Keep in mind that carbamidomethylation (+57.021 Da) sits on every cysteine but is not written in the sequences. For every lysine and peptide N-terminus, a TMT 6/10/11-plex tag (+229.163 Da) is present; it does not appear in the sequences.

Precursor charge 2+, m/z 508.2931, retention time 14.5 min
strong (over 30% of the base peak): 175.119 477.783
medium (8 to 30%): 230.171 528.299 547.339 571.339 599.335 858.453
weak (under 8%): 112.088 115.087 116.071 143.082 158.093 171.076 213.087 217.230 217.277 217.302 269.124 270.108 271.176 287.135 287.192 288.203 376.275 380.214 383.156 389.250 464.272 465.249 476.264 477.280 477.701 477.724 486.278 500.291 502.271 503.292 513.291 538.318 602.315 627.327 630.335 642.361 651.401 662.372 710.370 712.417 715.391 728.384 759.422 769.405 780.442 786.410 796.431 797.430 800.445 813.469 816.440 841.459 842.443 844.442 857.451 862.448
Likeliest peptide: GPENTLR [0.98]
Molecular formula: C40[13C]4H75N12[15N]O14
Monoisotopic mass: 1014.5661 Da
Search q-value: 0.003
Taxon: Rattus norvegicus
Precursor neutral mass: 1014.572 Da
Stretches of unproven order: P2-E3
Fragment ions: 175.12 y1 | 599.34 a4 | 230.17 whole tag | 158.09 y1-NH3 | 728.38 b5 | 841.46 b6 | 627.33 b4 | 389.25 y3 | 287.19 b1 | 513.29 b3 | 112.09 immonium R-NH3 | 503.29 y4 | 271.18 y2-NH3 | 710.37 b5-H2O | 288.20 y2 | 813.47 a6

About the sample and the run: Derived from Rattus norvegicus. The sample: material: adenohypophysis; multiplexed conditions: negative control and GnRH (gonadorelin) treated. The proteins were cleaved with trypsin. How were the spectra acquired? On Q Exactive HF, using HCD.